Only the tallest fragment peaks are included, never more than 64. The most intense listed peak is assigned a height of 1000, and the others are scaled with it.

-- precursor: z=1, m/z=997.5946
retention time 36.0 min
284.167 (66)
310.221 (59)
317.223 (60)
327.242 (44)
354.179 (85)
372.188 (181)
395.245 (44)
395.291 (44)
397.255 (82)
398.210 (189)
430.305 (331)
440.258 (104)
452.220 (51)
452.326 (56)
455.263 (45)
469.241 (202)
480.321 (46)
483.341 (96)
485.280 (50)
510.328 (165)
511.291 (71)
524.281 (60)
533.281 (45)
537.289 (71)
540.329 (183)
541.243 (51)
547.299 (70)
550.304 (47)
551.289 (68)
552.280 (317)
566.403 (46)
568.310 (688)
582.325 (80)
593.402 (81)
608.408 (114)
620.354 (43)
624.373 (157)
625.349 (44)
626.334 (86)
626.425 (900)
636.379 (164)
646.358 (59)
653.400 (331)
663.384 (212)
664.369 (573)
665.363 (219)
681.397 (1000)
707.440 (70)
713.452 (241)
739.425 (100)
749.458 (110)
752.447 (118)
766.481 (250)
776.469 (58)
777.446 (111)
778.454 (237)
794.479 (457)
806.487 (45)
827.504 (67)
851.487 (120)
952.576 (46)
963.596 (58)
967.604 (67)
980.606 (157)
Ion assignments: 317.22 = y3; 372.19 = b4; 398.21 = internal NSPV; 430.31 = y4; 452.22 = b5-17; 469.24 = b5; 480.32 = internal PVLIG; 550.30 = b6-18; 551.29 = b6-17; 568.31 = b6; 626.43 = y6; 653.40 = a7; 663.38 = b7-18; 664.37 = b7-17; 681.40 = b7; 713.45 = y7; 766.48 = a8; 776.47 = b8-18; 777.45 = b8-17; 794.48 = b8; 827.50 = y8; 851.49 = b9
Peptide matches:
  GLNSPVLIGK 0.90
Calculated monoisotopic mass: 996.5968 Da
Precursor error: -9.5 ppm
Cleavages seen: 8 of 9
Source protein: Beta-alanine-activating enzyme (AASDH, Q4L235)
Location: 721-730
Species: Homo sapiens
Neutral mass: 996.587 Da
Probably mixed in: TLAEHIIEA, charge 1, m/z 996.55; its peaks: 552.28 = b5; 582.33 = y5; 665.36 = b6; 778.45 = b7

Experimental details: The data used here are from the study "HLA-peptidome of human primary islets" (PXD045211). Derived from Homo sapiens. Islets lysed by bead beating in IGEPAL buffer; HLA-I complexes immunoprecipitated with W6/32 beads, peptides acid-eluted, 5 kDa filtered, C18 cleaned; nanoElute Aurora C18 60 min gradient on timsTOF SCP, DDA-PASEF. Conditions of this sample: material: pancreatic islets; clinical group: non-diabetic donor; treatment: none (untreated); extract: HLA class I-bound peptides (W6/32 immunoprecipitation). No digest: the peptides were measured without adding a protease. What were the spectra measured on? timsTOF SCP.